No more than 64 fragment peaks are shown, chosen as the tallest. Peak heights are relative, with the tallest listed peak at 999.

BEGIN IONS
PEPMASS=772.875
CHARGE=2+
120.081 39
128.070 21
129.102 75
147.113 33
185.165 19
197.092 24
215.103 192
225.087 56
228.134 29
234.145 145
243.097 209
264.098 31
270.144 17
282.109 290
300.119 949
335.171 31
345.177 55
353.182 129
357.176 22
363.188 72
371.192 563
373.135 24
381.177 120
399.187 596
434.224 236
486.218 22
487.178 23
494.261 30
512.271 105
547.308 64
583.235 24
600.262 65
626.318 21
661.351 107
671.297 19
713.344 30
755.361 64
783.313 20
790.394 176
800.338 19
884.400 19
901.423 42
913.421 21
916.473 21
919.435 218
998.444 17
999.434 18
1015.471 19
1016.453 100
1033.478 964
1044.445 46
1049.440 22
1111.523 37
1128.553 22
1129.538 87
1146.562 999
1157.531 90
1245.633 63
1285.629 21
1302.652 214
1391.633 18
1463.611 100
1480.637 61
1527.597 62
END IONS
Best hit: (+26)-ESGVINEENIAESK [moderate]
Annotated peaks: 1146.562 y_10+, 1033.478 y_9+, 300.119 b_3+, 399.187 b_4+, 371.192 a_4+, 282.109 b_3-H2O+, 434.224 y_4+, 919.435 y_8+, 1302.652 y_12+, 243.097 b_2+, 215.103 a_2+, 790.394 y_7+, 234.145 y_2+, 381.177 b_4-H2O+, 661.351 y_6+, 512.271 b_5+, 1016.453 y_9-NH3+, 1129.538 y_10-NH3+, 129.102 y_1-H2O+, 363.188 y_3+, 755.361 b_7+, 547.308 y_5+, 1245.633 y_11+, 225.087 b_2-H2O+, 345.177 y_3-H2O+, 901.423 y_8-H2O+, 1111.523 b_10+, 147.113 y_1+, 494.261 b_5-H2O+, 228.134 int(IN), 373.135 int(NEE), 487.178 int(NEEN), 357.176 int(INE), 1128.553 y_10-H2O+, 486.218 int(INEE), 1285.629 y_12-NH3+, 128.070 a_1+, 626.318 b_6+, 884.400 b_8+, 1015.471 y_9-H2O+, 998.444 b_9+

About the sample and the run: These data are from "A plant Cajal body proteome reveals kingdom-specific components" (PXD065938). This one is from Nicotiana benthamiana. Experimental condition: material: leaf nuclear fractions and isolated Cajal bodies; extract: fluorescence-activated sorted nuclei and particles, crosslink reversed; method: label-free, Orbitrap Exploris 480, top20 HCD; pooled peak list. The proteins had been digested by trypsin. The peak lists were processed by MaxQuant, which moves fragments of known charge to their 1+ m/z.